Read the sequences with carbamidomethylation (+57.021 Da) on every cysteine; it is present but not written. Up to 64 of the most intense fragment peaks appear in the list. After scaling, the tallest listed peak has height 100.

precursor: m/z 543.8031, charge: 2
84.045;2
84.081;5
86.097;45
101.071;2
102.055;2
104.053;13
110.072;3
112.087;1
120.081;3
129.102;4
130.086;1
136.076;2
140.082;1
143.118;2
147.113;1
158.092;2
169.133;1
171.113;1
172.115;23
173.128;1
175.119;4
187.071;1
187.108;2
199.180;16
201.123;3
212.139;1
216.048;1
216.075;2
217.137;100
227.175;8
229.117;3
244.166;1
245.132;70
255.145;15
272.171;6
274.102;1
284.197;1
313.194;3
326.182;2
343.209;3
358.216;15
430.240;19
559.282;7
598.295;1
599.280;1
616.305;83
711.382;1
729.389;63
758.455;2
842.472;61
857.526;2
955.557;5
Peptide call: MIILGESAPR (confidence 99%)
Modified residues: none | Theoretical neutral mass: 1085.5903 Da | Intensity explained: 89% | Bond coverage: 9 of 9 | Protein: UDP-N-acetylmuramoylalanine--D-glutamate ligase (murD, Q8DVE3) | Location: 375-384 | Stretches of unproven order: none
Peak identities:
84.045 → E-H2O immonium
86.097 → L/I immonium
102.055 → E immonium
104.053 → M immonium
112.087 → R-NH3 immonium
143.118 → int(LG-CO)
158.092 → y1-NH3
171.113 → int(LG)
175.119 → y1
187.071 → int(GE)
199.180 → int(II-CO)
217.137 → a2
227.175 → int(II)
245.132 → b2
255.145 → y2-NH3
272.171 → y2
274.102 → int(GES)
284.197 → int(ILG)
326.182 → y3-NH3
343.209 → y3
358.216 → b3
430.240 → y4
559.282 → y5
598.295 → y6-H2O
599.280 → y6-NH3
616.305 → y6
711.382 → y7-H2O
729.389 → y7
842.472 → y8
955.557 → y9

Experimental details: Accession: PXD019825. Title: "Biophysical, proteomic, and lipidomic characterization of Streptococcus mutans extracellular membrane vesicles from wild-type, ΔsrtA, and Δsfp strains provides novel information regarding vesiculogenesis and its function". The material is from Streptococcus mutans serotype C. Recorded for this sample: material: cytoplasmic membrane; medium: Terleckyj defined medium; genotype: srtA deletion. Digestion was done with trypsin. The mass spectrometer used for acquisition was Q Exactive HF.